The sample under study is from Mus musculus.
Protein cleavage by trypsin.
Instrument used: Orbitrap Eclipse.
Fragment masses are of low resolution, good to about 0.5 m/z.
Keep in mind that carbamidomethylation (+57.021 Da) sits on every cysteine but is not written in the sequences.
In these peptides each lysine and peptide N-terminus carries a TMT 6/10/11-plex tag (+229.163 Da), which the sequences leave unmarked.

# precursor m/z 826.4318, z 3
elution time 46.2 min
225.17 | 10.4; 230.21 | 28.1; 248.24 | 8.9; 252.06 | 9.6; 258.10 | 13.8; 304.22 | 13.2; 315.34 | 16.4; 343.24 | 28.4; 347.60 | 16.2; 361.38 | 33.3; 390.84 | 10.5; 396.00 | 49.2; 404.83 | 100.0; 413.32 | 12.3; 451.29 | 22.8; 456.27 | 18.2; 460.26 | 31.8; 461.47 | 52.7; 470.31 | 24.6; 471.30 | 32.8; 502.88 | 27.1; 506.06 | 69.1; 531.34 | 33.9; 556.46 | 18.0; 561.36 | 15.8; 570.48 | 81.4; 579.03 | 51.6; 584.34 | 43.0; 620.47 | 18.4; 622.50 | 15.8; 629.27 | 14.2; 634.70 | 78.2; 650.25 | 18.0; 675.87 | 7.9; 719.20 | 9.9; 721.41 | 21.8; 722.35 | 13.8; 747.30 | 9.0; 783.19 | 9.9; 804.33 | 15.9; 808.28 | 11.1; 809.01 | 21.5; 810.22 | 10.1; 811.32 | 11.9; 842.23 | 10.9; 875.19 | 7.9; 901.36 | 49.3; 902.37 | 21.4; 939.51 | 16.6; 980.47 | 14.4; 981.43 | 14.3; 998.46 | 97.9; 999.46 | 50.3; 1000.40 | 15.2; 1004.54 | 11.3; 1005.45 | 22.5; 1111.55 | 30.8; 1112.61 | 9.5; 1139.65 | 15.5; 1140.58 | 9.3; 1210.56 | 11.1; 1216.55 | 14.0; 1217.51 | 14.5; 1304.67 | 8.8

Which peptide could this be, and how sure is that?
LQIHSMAEQVLPPGWQEER (0.99)

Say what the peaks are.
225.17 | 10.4 ?; 230.21 | 28.1 ?; 248.24 | 8.9 ?; 252.06 | 9.6 ?; 258.10 | 13.8 ?; 304.22 | 13.2 y2; 315.34 | 16.4 a1; 343.24 | 28.4 b1; 347.60 | 16.2 ?; 361.38 | 33.3 b4(2+); 390.84 | 10.5 ?; 396.00 | 49.2 ?; 404.83 | 100.0 b5(2+); 413.32 | 12.3 ?; 451.29 | 22.8 y7(2+); 456.27 | 18.2 ?; 460.26 | 31.8 ?; 461.47 | 52.7 ?; 470.31 | 24.6 b6(2+); 471.30 | 32.8 b2; 502.88 | 27.1 ?; 506.06 | 69.1 b7(2+); 531.34 | 33.9 ?; 556.46 | 18.0 y9(2+) or a3; 561.36 | 15.8 ?; 570.48 | 81.4 b8(2+); 579.03 | 51.6 ?; 584.34 | 43.0 b3; 620.47 | 18.4 ?; 622.50 | 15.8 ?; 629.27 | 14.2 ?; 634.70 | 78.2 b9(2+); 650.25 | 18.0 ?; 675.87 | 7.9 ?; 719.20 | 9.9 ?; 721.41 | 21.8 b4; 722.35 | 13.8 ?; 747.30 | 9.0 y5; 783.19 | 9.9 ?; 804.33 | 15.9 y6; 808.28 | 11.1 ?; 809.01 | 21.5 ?; 810.22 | 10.1 ?; 811.32 | 11.9 ?; 842.23 | 10.9 ?; 875.19 | 7.9 ?; 901.36 | 49.3 y7; 902.37 | 21.4 y7 M+1; 939.51 | 16.6 b6; 980.47 | 14.4 y8-18; 981.43 | 14.3 ?; 998.46 | 97.9 y8; 999.46 | 50.3 y8 M+1; 1000.40 | 15.2 ?; 1004.54 | 11.3 ?; 1005.45 | 22.5 ?; 1111.55 | 30.8 y9; 1112.61 | 9.5 y9 M+1; 1139.65 | 15.5 b8; 1140.58 | 9.3 b8 M+1; 1210.56 | 11.1 y10; 1216.55 | 14.0 ?; 1217.51 | 14.5 ?; 1304.67 | 8.8 ?